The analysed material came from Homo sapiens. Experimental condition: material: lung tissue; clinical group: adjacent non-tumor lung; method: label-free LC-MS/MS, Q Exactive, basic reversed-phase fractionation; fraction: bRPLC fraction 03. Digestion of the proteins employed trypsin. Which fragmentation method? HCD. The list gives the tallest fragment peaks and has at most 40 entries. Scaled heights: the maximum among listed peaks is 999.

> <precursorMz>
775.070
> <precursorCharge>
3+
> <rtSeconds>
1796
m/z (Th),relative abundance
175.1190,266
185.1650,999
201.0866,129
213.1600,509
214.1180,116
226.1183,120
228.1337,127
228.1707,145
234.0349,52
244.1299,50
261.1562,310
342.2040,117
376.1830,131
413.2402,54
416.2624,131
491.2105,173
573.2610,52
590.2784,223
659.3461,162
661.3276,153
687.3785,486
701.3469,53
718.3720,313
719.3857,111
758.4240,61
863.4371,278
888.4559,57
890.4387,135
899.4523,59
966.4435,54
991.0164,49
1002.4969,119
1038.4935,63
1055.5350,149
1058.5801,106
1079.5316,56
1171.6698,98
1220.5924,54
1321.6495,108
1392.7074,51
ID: LVEALC(cam)AEHQ(deam)INLIKVDDNK
Certainty: 90%
Runners-up: LVEALC(cam)AEHQINLIKVDDNK selected as M+1 - 5%
Modified residues: carbamidomethylation on C6 and deamidation on Q10 | Chemical formula: C100H167N27O34S | Calculated monoisotopic mass: 2322.1889 Da | Bond coverage: 12 of 19 | Protein: Small ribosomal subunit protein eS12 (RPS12, P25398) | Protein's organism: Homo sapiens | Precursor neutral mass: 2322.188 Da
Assigned peaks (best match): 185.1650 = a2, 201.0866 = int(EA), 213.1600 = b2, 228.1337 = int(IN), 228.1707 = int(KV), 244.1299 = y2-NH3, 261.1562 = y2, 342.2040 = b3, 376.1830 = y3, 413.2402 = b4, 491.2105 = y4, 590.2784 = y5, 701.3469 = y6-NH3, 718.3720 = y6, 719.3857 = y12++, 890.4387 = y15-H2O++, 899.4523 = y15++, 1058.5801 = y9, 1171.6698 = y10